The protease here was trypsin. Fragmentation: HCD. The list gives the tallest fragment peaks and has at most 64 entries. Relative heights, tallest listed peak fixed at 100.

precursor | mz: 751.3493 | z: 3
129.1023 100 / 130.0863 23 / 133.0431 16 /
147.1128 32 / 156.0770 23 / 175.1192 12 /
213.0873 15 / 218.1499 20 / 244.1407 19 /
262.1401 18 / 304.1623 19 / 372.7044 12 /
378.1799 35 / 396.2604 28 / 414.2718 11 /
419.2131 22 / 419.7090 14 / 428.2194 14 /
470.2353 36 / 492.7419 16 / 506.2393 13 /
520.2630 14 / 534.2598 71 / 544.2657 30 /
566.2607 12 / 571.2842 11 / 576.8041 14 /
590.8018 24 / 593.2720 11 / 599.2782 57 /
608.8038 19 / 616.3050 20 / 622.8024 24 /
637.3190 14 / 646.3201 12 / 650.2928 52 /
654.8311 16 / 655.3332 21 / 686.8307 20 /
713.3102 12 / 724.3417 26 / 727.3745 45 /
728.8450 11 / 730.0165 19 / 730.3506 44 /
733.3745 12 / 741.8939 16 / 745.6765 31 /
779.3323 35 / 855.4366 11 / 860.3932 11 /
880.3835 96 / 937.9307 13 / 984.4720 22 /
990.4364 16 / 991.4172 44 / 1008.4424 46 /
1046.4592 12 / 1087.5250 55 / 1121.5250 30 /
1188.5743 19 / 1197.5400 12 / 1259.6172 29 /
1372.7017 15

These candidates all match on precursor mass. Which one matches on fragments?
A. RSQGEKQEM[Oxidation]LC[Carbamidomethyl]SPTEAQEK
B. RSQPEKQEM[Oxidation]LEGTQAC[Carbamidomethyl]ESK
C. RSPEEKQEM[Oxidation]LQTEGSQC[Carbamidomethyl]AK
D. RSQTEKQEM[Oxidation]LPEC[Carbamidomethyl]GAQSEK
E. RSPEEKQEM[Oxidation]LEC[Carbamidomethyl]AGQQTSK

The answer is C, RSPEEKQEM[Oxidation]LQTEGSQC[Carbamidomethyl]AK. Ion types: b and y; matched: 2 for A, 4 for B, 22 for C, 3 for D and 13 for E.

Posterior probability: 99%
Annotated peaks:
y1-18: 129.10
y1-17: 130.09
Imm-C(cam): 133.04
y1: 147.11
y2: 218.15
b2: 244.14
y3: 378.18
b7-18^2: 419.21
b7-17^2: 419.71
b7^2: 428.22
b4: 470.24
b8^2: 492.74
y4: 506.24
b9^2: 566.26
a5: 571.28
y5: 593.27
b5: 599.28
b10^2: 622.80
y6: 650.29
b11^2: 686.83
b6: 727.37
b12-17^2: 728.85
p-64^3: 730.02
p-64^3 isotope: 730.35
p-17^3: 745.68
y7: 779.33
b7: 855.44
y8: 880.38
b16^2: 937.93
b8: 984.47
y9-18: 990.44
y9-17: 991.42
y9: 1008.44
y10: 1121.53